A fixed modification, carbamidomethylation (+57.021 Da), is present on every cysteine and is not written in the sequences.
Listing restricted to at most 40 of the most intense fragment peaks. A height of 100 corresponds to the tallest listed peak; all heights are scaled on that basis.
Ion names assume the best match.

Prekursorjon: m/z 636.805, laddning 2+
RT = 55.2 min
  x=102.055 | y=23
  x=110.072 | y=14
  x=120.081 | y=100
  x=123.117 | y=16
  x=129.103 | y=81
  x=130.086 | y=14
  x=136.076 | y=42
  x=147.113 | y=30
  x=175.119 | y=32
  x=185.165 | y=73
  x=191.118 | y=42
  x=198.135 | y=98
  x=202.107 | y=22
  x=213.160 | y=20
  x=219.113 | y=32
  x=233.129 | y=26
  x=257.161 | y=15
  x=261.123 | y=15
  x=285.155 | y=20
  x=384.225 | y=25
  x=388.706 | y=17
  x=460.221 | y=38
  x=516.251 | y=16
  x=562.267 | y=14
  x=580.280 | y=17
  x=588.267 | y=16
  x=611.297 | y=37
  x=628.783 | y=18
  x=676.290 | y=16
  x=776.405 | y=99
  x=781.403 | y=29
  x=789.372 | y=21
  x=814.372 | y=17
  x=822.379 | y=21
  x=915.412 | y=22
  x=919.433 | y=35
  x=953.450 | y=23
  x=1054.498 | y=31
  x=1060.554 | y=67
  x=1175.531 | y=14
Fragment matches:
175.119	y1+
611.297	y4+
781.403	y6+
953.450	y8+
1054.498	y9+
219.113	b2+
191.118	a2+
120.081	immonium F
136.076	immonium Y
Top hit: FATGDGIYLCR - 0.99
Monoisotopic mass: 1271.5969 Da
Share of listed intensity explained: 28%
Stretches of unproven order: F1-A2, G4-D5, G6-I7, Y8-C10
Probable co-eluting peptide: VIGGGLPVGAYGGR, 2+, precursor 636.86. Ions: b2+ 213.160, b5+ 384.225, y6+ 580.280, y8+ 776.405, y12+ 1060.554

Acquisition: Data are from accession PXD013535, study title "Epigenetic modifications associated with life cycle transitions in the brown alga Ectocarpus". The biological material was derived from Ectocarpus siliculosus. Sample details: strain: Ec32; material: histones from isolated nuclei; extract: acid-extracted histones, SDS-PAGE gel band, protease digest. The digest was prepared with trypsin. MS/MS on Q Exactive HF-X, fragmentation by HCD.